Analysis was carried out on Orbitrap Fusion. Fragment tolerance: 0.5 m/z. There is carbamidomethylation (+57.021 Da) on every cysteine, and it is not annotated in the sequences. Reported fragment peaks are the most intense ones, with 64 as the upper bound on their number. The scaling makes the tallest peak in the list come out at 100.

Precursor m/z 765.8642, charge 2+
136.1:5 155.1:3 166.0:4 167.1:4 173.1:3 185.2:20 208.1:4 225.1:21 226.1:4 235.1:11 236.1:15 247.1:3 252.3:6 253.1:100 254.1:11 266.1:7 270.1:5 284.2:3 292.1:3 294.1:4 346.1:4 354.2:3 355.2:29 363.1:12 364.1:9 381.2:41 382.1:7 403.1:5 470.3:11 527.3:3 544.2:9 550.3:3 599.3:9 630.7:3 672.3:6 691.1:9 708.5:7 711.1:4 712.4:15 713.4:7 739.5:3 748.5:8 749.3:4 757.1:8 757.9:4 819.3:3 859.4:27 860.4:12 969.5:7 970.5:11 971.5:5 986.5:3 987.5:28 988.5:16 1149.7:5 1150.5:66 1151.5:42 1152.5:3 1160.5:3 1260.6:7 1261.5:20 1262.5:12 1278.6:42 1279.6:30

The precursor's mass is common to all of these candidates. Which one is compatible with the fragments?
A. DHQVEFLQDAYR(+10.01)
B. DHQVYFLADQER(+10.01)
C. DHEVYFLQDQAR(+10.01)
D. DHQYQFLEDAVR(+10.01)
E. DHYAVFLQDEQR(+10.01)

The answer is DHQYQFLEDAVR(+10.01), option D. The matched b and y ions number 6 for A, 6 for B, 6 for C, 16 for D and 4 for E.

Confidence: 99%
Marked peaks: 185.2 [y1], 284.2 [y2], 355.2 [y3], 470.3 [y4], 599.3 [y5], 712.4 [y6], 859.4 [y7], 987.5 [y8], 1150.5 [y9], 1278.6 [y10], 708.5 [y11++], 253.1 [b2], 381.2 [b3], 544.2 [b4], 672.3 [b5], 819.3 [b6], 266.1 [y2-H2O], 969.5 [y8-H2O], 970.5 [y8-NH3], 1260.6 [y10-H2O], 1261.5 [y10-NH3], 235.1 [b2-H2O], 236.1 [b2-NH3], 363.1 [b3-H2O], 527.3 [b4-NH3], 225.1 [a2], 136.1 [Y immonium], 382.1 [b3 13C], 713.4 [y6 13C], 860.4 [y7 13C], 971.5 [y8-NH3 13C], 988.5 [y8 13C], 1151.5 [y9 13C], 1262.5 [y10-NH3 13C], 1279.6 [y10 13C]